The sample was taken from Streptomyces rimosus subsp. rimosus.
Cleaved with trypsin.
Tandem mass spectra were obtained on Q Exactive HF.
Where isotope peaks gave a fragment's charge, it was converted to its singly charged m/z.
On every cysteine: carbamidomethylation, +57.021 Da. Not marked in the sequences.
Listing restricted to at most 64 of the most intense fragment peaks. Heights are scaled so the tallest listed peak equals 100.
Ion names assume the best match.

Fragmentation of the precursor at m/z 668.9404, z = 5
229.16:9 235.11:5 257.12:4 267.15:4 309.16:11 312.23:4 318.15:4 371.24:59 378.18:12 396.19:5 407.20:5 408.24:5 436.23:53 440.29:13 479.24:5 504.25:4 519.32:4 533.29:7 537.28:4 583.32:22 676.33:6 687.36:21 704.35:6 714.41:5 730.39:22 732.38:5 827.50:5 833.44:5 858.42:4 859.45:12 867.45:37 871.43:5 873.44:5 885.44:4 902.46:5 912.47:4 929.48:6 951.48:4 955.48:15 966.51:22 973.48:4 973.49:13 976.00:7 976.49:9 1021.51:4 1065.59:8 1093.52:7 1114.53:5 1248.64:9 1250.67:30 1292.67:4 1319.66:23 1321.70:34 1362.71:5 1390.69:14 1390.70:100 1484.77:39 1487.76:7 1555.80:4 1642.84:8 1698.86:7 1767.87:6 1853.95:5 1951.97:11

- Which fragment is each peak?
  371.24 is y3 | 583.32 is y5 | 730.39 is y6 | 867.45 is y7 | 966.51 is y8 | 1065.59 is y9 | 1250.67 is y11 | 1321.70 is y12 | 1484.77 is y13 | 1555.80 is y14 | 1642.84 is y15 | 1853.95 is y17 | 976.00 is y18²⁺ | 885.44 is y26³⁺ | 436.23 is b5 | 533.29 is b6 | 267.15 is b6²⁺ | 687.36 is b8 | 912.47 is b10 | 1248.64 is b14 | 1319.66 is b15 | 1390.69 is b16 | 1487.76 is b17 | 1698.86 is b19 | 1767.87 is b20-H2O | 1362.71 is a16 | 235.11 is int. AY | 257.12 is int. AGQ | 309.16 is int. PPN | 396.19 is int. PPNS

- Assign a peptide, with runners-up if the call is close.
  HGLGAPPGPQAAGHAAPPNSAYAGQVVHFPDPVR, near certain

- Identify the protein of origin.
  SMI1 / KNR4 family protein (SRIMR7_24510, A0ABY3Z5E2), residues 6 to 39.

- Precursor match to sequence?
  Theoretical m/z 668.9403; mass error +0.2 ppm.